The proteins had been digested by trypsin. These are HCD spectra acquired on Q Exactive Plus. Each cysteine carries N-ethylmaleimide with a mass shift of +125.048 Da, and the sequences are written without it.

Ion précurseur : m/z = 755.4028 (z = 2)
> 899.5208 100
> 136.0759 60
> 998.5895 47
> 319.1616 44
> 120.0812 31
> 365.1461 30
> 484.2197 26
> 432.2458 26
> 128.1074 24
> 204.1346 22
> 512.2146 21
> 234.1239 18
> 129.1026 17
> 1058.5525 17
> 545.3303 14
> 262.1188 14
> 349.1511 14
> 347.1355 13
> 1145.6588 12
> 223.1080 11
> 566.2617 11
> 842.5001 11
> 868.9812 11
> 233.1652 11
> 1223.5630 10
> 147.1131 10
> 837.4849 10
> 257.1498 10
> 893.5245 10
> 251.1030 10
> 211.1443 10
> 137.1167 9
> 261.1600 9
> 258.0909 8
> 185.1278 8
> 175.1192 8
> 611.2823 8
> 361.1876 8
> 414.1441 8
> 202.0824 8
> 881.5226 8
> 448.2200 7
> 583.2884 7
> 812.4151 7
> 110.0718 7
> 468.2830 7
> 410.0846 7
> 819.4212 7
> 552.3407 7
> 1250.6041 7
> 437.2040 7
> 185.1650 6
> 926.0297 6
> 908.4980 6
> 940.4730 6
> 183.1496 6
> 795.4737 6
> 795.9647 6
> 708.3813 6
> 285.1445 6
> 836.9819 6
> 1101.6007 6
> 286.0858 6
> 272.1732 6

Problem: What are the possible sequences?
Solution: YSNFVGSPILLN(+0.98)GK
How sure: very high
Other candidates: -

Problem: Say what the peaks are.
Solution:
| m/z | ion |
|---|---|
| 147.1131 | y1 +K |
| 204.1346 | y2 +G |
| 319.1616 | y3 +N(+0.98) |
| 432.2458 | y4 +L |
| 545.3303 | y5 +L |
| 842.5001 | y8 +SPI |
| 899.5208 | y9 +G |
| 998.5895 | y10 +V |
| 1145.6588 | y11 +F |
| 251.1030 | b2 +YS |
| 365.1461 | b3 +N |
| 512.2146 | b4 +F |
| 611.2823 | b5 +V |
| 129.1026 | y1-H2O |
| 347.1355 | b3-H2O |
| 223.1080 | a2 |
| 484.2197 | a4 |
| 583.2884 | a5 |
| 183.1496 | internal-PI-CO |
| 202.0824 | internal-SN |
| 211.1443 | internal-PI |
| 234.1239 | internal-NF-CO |
| 262.1188 | internal-NF |
| 349.1511 | internal-SNF |
| 361.1876 | internal-NFV |
| 448.2200 | internal-SNFV |
| 552.3407 | internal-PILLN(+0.98) |
| 120.0812 | imm F |
| 136.0759 | imm Y |

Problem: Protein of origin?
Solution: Heat shock protein 75 kDa, mitochondrial (Trap1, A1Z6L9), residues 265 to 278.

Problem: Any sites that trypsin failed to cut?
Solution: No missed cleavages.

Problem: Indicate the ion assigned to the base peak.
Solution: The m/z 899.5208 peak is y9, meaning the last 9 residues (GSPILLNGK), charge 1+.